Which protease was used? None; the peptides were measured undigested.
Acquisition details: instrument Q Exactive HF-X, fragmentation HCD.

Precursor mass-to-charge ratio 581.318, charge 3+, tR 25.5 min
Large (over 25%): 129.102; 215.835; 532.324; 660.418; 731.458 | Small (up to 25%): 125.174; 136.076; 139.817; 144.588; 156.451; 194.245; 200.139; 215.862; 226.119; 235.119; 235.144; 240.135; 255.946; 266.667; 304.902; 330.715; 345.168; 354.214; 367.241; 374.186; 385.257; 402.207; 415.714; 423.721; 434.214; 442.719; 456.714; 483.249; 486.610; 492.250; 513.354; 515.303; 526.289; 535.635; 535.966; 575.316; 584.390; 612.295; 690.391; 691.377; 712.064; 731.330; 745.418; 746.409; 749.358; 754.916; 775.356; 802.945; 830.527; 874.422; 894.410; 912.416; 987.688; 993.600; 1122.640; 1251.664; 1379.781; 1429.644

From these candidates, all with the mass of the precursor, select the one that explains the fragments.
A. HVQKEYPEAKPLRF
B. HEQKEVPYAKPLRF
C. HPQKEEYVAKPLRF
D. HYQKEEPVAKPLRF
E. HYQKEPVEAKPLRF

C, sequence HPQKEEYVAKPLRF. Matches (b and y ions) = 6 for A, 6 for B, 16 for C, 9 for D and 6 for E.

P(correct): 0.99
Ion assignments: {"532.32": "y4", "266.67": "y4²⁺", "660.42": "y5", "330.72": "y5²⁺", "731.46": "y6", "830.53": "y7", "993.60": "y8", "1122.64": "y9", "1251.66": "y10", "1379.78": "y11", "690.39": "y11²⁺", "802.95": "y13²⁺", "535.64": "y13³⁺", "235.12": "b2", "749.36": "b6", "912.42": "b7", "456.71": "b7²⁺", "515.30": "y4-NH3", "745.42": "y12-H2O²⁺", "345.17": "b3-H2O", "894.41": "b7-H2O", "575.32": "p-H2O³⁺", "200.14": "int(AK)", "226.12": "int(PQ)", "354.21": "int(PQK)", "136.08": "Imm-Y", "535.97": "y13³⁺ iso1"}